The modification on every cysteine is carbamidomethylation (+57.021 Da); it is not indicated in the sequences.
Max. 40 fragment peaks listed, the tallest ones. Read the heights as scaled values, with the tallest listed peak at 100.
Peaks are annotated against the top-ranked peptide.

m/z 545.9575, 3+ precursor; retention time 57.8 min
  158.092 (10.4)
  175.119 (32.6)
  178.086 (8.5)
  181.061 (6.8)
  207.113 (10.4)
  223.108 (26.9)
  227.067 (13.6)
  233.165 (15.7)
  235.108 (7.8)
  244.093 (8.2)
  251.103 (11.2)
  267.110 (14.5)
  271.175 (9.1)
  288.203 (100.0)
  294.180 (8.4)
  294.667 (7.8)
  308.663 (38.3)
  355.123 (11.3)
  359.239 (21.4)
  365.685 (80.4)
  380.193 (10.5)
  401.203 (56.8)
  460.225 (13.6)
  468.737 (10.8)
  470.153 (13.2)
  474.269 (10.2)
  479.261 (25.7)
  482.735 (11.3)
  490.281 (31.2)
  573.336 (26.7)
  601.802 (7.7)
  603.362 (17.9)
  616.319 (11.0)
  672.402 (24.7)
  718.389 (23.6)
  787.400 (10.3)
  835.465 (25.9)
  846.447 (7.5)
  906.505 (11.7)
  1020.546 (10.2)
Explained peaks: y1 +R 175.119, y2 +L 288.203, y4 +AD 474.269, y5 +V 573.336, y6 +V 672.402, y7 +Y 835.465, y8 +A 906.505, y9 +N 1020.546, b2 +HE 267.110, b3 +I 380.193, b4 +V 479.261, b5 +H 616.319, b5++ 308.663, b6++ +N 365.685, b7++ +A 401.203, b8++ +Y 482.735, y1-NH3 158.092, y2-NH3 271.175, int(AY-CO) 207.113, int(AY) 235.108
ID: HEIVHNAYVVADLR
Match confidence: confident
Other candidates: nothing close
Formula: C73H114N22O21; Theoretical neutral mass: 1634.8529 Da; Explained intensity: 66%; Bond coverage: 11 of 13; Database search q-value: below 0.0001; Protein: 4-hydroxy-3-methylbut-2-enyl diphosphate reductase (ispH, Q1LJD5); Observed mass: 1634.851 Da
Probably co-isolated: EDQDLMALR [z=2] - y3 359.239, y4 490.281, y5 603.362, y6 718.389, y7 846.447

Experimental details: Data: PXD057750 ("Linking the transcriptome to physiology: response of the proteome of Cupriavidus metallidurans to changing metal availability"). Species of origin: Cupriavidus metallidurans CH34. Experimental condition: medium: Tris-buffered mineral salt medium with sodium gluconate. Protease for the digest: trypsin. Instrument: Orbitrap Exploris 480; fragmentation: HCD.